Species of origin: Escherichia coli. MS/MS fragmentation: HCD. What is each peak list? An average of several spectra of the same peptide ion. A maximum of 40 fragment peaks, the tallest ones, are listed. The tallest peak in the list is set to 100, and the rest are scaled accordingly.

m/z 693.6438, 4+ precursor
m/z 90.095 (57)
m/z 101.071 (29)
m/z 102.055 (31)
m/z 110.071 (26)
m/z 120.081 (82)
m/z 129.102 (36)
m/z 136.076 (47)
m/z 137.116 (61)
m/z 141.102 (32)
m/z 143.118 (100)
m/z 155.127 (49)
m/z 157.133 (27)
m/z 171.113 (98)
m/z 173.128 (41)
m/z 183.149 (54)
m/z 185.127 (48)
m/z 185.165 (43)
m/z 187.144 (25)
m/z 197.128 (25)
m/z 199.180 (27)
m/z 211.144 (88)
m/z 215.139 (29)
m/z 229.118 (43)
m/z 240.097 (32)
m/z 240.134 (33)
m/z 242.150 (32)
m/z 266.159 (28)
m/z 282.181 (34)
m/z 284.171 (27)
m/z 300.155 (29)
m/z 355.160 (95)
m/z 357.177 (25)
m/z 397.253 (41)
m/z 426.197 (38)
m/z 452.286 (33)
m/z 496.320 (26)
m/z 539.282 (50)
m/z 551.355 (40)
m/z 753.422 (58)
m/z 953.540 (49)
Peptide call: AVAPLVPAADALVLDSTTLSIEQVIEK[Label:13C(6)15N(2)]
Estimated probability: 90%
PTMs: a heavy SILAC label on K27
Source protein: Cytidylate kinase (cmk, P0A6I0)
Residues: 189-215
Organism: Escherichia coli
Order taken from the database: A1-V2, P4-L5, P7-L19, S20-I21, E22-Q23
Ions assigned: imm. Q (101.071); imm. E (102.055); y1-H2O (137.116); a2 (143.118); y1 (155.127); b2 (171.113); int PAA (240.134); b3 (242.150); y2-H2O (266.159); int APL (282.181); y2 (284.171); int DAL (300.155); int PAAD (355.160); int EQV (357.177); y3 (397.253); int PAADA (426.197); b5 (452.286); y4 (496.320); int PAADAL (539.282); b6 (551.355); y6 (753.422); y8 (953.540)